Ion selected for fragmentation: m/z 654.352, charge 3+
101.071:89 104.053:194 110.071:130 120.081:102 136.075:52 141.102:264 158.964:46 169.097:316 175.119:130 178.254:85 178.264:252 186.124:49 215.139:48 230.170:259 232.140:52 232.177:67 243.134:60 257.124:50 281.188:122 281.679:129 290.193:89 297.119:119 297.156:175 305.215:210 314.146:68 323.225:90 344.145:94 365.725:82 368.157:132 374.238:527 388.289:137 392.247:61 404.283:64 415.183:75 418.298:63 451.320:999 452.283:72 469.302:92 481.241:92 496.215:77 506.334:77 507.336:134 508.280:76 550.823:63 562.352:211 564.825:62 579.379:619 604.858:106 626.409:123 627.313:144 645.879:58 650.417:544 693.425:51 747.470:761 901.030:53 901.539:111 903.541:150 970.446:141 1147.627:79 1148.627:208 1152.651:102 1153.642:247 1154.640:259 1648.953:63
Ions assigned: 451.32 y1; 747.47 y4; 579.38 y2; 650.42 y3; 374.24 y4²⁺; 169.10 int(PA); 141.10 int(PA-CO); 562.35 y2-NH3; 305.22 whole tag; 104.05 imm(M); 297.16 int(PAQ); 627.31 b6; 970.45 b9; 281.68 y2-NH3²⁺; 344.15 int(IDD); 101.07 imm(Q); 290.19 y2²⁺; 365.73 y4-NH3²⁺; 415.18 int(AIDD); 314.15 int(QGQ); 243.13 b2; 257.12 int(GQA); 215.14 a2
Proposed peptide: LEQGQAIDDLMPAQK(tmtpro)
Match confidence: 99%
PTMs: a TMTpro tag on K15
Monoisotopic mass: 1960.0260 Da
Matched intensity: 57%
Precursor neutral mass: 1960.034 Da
Stretches of unproven order: L1-E2, Q3-A6, I7-D9, L10-M11

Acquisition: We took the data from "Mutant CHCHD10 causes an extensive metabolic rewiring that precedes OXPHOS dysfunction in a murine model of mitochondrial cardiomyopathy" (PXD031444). This sample is of Mus musculus origin. Recorded for this sample: material: heart. The proteins underwent trypsin digestion. MS2 spectra: HCD, acquired on Orbitrap Fusion Lumos.